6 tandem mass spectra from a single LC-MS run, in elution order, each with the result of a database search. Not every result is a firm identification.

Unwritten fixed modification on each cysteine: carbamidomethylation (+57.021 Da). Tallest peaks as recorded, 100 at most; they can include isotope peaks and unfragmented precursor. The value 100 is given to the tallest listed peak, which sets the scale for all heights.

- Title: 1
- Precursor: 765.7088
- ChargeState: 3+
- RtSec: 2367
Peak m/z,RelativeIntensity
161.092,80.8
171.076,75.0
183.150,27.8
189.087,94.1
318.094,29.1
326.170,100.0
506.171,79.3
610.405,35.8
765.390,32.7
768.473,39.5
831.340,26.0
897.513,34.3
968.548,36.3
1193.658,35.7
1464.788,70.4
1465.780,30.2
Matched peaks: 610.405: y5, 768.473: y7, 897.513: y8, 968.548: y9, 1193.658: y12, 1464.788: y15, 189.087: b2, 506.171: b5, 831.340: b8, 171.076: b2-18, 161.092: a2, 318.094: int. SDD, 326.170: int. DPI, 1465.780: y15 M+1
Sequence: TSSDDPIDPSSGPAAESAPRPLK 90%

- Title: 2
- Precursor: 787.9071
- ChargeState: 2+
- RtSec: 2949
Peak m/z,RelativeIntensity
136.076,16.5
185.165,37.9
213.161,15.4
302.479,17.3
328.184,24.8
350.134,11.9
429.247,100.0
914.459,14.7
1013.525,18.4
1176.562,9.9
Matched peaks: 429.247: y4, 914.459: y8, 1013.525: y9, 213.161: b2, 328.184: b3, 185.165: a2, 350.134: int. DAY, 136.076: Imm-Y
Sequence: LVDAYVEEQVPNAK 90%

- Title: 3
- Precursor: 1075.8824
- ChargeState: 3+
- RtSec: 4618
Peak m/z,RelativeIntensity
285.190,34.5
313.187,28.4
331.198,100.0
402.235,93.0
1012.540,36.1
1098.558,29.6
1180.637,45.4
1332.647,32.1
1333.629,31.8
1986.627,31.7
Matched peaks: 331.198: y3, 402.235: y4, 1332.647: y13, 313.187: b4, 1012.540: b10, 1180.637: b12, 285.190: a4
Sequence: AAGLTVEDVRPAPGPAYAGVSFDAEGNPIAPSK at M+1 60%; else something else 40%

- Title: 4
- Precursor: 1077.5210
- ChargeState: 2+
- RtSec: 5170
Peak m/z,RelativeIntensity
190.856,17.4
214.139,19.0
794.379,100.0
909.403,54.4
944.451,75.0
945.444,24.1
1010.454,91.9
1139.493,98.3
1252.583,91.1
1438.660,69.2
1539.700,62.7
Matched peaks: 794.379: y7, 909.403: y8, 1010.454: y9, 1139.493: y10, 1252.583: y11, 1438.660: y12, 1539.700: y13
Sequence: LASETLTWLETN[Deamidated]GYAEQAR 90%

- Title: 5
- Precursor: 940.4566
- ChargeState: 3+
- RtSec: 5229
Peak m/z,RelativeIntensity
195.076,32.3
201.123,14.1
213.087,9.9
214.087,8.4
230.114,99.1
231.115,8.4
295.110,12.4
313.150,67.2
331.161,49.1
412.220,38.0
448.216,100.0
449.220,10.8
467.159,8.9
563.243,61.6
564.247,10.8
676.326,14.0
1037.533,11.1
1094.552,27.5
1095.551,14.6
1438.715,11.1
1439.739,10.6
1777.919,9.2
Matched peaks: 448.216: y4, 563.243: y5, 676.326: y6, 1037.533: y9, 1094.552: y10, 1438.715: y13, 230.114: b2, 331.161: b3, 213.087: b2-17, 313.150: b3-18, 412.220: b4-18, 201.123: int. TV, 295.110: int. FM[Oxidation], 467.159: int. FM[Oxidation]GD, 231.115: b2 M+1, 449.220: y4 M+1, 564.247: y5 M+1, 1095.551: y10 M+1
Sequence: TQTVFM[Oxidation]GDFPLQTDKGTFIIN[Deamidated]GSER 90%

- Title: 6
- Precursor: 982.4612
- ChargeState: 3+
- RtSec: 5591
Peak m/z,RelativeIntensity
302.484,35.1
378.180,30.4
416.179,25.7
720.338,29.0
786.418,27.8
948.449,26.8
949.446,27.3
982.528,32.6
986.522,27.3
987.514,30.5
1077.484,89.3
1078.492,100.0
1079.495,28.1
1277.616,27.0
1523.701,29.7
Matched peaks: no ion series assigned
Sequence: unassigned

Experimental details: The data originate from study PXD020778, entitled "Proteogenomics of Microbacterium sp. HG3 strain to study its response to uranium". Sampled organism(s): Microbacterium sp. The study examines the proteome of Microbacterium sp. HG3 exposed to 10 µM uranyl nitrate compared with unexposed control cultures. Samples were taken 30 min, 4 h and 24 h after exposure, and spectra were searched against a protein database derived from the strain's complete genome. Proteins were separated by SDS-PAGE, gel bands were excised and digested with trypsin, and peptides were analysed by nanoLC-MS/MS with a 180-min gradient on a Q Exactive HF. Cleaved with trypsin. Note that the instrument was Q Exactive HF.